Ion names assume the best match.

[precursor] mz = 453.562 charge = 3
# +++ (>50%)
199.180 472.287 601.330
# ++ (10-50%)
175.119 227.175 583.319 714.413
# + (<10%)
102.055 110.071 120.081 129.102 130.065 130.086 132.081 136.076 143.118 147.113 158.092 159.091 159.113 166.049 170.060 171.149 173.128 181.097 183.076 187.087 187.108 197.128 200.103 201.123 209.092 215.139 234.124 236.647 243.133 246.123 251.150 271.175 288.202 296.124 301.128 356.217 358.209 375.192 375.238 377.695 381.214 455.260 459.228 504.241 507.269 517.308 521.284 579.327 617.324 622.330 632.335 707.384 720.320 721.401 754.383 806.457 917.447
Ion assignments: y1 +R (175.119), y4 +EAE (504.241), y5 +L (617.324), y6 +H (754.383), y6(2+) (377.695), y7 +Y (917.447), y7(2+) (459.228), b2 +AQ (200.103), y1-NH3 (158.092), b2-NH3 (183.076), Imm-E (102.055), Imm-H (110.071), Imm-Y (136.076)
Top candidate: AQLEYHLEAER, 0.90
Modifications: none
Elemental formula: C59H91N17O20
Monoisotopic mass: 1357.6626 Da
Matched intensity: 14%
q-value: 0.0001
Protein: MICOS complex subunit Mic60 (Mitofilin, P91928)
Neutral mass: 1357.664 Da

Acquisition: Species: Drosophila melanogaster. Proteins were digested with trypsin. Spectra were recorded on Q Exactive using HCD fragmentation.